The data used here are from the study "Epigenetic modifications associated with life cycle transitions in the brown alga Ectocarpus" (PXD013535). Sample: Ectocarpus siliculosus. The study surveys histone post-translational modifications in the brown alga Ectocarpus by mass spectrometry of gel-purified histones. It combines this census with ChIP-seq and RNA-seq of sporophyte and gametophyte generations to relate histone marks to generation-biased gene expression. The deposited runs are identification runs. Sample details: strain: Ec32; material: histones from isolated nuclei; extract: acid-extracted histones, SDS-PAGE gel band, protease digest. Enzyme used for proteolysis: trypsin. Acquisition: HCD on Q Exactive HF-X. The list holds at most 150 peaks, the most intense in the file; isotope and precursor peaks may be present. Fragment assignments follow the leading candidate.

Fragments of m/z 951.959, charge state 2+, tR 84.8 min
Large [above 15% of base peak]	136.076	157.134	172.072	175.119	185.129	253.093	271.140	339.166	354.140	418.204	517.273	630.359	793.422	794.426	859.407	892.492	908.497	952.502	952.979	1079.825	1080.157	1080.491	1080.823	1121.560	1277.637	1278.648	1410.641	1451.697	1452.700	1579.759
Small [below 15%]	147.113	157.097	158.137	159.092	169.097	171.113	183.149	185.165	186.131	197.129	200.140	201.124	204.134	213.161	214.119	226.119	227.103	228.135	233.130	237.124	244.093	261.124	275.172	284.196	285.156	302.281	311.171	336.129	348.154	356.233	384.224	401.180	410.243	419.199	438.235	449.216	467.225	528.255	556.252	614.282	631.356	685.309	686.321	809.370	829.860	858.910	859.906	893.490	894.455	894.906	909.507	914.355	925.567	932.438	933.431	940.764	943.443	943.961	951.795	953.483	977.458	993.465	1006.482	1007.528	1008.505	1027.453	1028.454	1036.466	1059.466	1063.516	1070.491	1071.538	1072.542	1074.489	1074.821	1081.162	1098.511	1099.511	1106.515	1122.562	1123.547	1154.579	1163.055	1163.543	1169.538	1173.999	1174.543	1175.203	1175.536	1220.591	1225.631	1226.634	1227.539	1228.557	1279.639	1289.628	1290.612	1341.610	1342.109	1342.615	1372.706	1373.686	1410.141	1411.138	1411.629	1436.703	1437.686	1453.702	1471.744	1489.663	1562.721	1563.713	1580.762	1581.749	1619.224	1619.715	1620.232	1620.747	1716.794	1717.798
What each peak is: 136.076 -> Y immonium, 175.119 -> y1, 253.093 -> b2, 336.129 -> b3-H2O, 354.140 -> b3, 449.216 -> b4-H2O, 467.225 -> b4, 894.455 -> y15 2+, 908.497 -> y8, 909.507 -> y8 13C, 943.443 -> precursor-NH3 2+, 1225.631 -> y11-CH4SO, 1226.634 -> y11-CH4SO 13C, 1289.628 -> y11, 1372.706 -> y12-CH4SO, 1436.703 -> y12
Top hit: DHTLFAM[+15.9949]YPGFVVFSR
Certainty: 0.90
Could also be: none
Mods: oxidation on M7
Theoretical neutral mass: 1901.9134 Da
Matched intensity: 13%
Bonds covered: 7 of 15
Order not fixed by the main ion series: A6-Y8, P9-S15